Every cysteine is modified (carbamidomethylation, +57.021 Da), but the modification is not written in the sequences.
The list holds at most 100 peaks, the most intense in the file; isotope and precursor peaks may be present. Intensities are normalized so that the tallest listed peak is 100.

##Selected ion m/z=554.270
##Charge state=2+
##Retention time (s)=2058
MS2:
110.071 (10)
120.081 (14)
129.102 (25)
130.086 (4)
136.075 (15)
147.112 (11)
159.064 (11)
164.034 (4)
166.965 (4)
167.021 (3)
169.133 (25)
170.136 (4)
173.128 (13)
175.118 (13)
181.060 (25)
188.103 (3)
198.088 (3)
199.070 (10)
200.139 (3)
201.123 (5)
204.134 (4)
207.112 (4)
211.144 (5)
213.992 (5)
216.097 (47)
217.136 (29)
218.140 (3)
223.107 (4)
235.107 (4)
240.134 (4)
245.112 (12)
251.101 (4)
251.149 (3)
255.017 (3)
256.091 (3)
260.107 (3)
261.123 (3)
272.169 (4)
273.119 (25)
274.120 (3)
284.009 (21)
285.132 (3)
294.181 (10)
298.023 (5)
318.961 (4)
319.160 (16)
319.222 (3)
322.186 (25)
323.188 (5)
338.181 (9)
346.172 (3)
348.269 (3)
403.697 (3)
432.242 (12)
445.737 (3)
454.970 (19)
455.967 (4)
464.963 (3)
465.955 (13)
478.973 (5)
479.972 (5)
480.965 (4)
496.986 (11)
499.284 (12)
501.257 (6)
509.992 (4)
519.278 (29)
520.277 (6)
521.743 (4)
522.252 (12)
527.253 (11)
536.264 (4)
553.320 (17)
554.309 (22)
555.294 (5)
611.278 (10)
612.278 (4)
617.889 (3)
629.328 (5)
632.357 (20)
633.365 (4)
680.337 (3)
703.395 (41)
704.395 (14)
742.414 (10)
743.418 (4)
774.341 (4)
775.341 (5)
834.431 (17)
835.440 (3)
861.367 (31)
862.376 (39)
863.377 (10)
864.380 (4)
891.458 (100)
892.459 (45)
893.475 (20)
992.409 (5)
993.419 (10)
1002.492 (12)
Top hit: SQGMALSLGDK isolated at M+1
Estimated probability: 0.90
Modifications: none
Theoretical neutral mass: 1105.5438 Da
Cleavages seen: 8 of 10
Protein: Coatomer subunit beta (COPB1, P53618)
Neutral mass: 1106.525 Da (M+1 peak)
Order not fixed by the main ion series: S1-Q2, G9-D10
Fragment assignments: y9 at 891.46, b2 at 216.10, y9 iso1 at 892.46, y7 at 703.40, y5 at 519.28, b3 at 273.12, y1-H2O at 129.10, y6 at 632.36, y8 at 834.43, y3 at 319.16, y7 iso1 at 704.40, y10-NH3 at 1002.49, y4 at 432.24, y2-NH3 at 245.11, y1 at 147.11, b2-NH3 at 199.07, y5 iso1 at 520.28, y5-H2O at 501.26, y6 iso1 at 633.37, y1-NH3 at 130.09, b3 iso1 at 274.12, y8 iso1 at 835.44, b2-H2O at 198.09, b3-NH3 at 256.09, internal GMA at 260.11, a2 at 188.10

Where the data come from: The material is from Homo sapiens. The protease here was trypsin. The fragments were produced by HCD.